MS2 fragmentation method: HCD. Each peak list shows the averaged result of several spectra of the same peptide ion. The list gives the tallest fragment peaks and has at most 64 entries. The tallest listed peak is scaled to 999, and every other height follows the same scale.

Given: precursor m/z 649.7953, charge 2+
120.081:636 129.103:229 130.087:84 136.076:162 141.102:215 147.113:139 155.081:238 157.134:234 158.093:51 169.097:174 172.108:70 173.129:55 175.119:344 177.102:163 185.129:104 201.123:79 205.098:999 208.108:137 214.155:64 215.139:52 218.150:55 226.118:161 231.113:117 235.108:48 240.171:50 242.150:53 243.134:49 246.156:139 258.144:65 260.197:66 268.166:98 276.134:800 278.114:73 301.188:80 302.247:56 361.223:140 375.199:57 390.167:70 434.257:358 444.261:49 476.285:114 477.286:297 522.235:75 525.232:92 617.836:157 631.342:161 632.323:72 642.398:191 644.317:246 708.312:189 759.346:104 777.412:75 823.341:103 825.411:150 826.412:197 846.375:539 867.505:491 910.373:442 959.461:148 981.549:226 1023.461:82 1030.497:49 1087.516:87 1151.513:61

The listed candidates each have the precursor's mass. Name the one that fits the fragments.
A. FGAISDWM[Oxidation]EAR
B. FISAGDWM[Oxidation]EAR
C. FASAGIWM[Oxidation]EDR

A - FGAISDWM[Oxidation]EAR.

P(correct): 99%
Assigned peaks: 120.08 -> imm. F | 158.09 -> y1-NH3+ | 175.12 -> y1+ | 177.10 -> a2+ | 205.10 -> b2+ | 242.15 -> internal-GAI | 246.16 -> y2+ | 276.13 -> b3+ | 375.20 -> y3+ | 522.24 -> y4+ | 644.32 -> y5-CH4SO+ | 708.31 -> y5+ | 759.35 -> b7-H2O+ | 823.34 -> y6+ | 846.38 -> y7-CH4SO+ | 910.37 -> y7+ | 959.46 -> y8-CH4SO+ | 1023.46 -> y8+ | 1030.50 -> y9-CH4SO+ | 1087.52 -> y10-CH4SO+ | 1151.51 -> y10+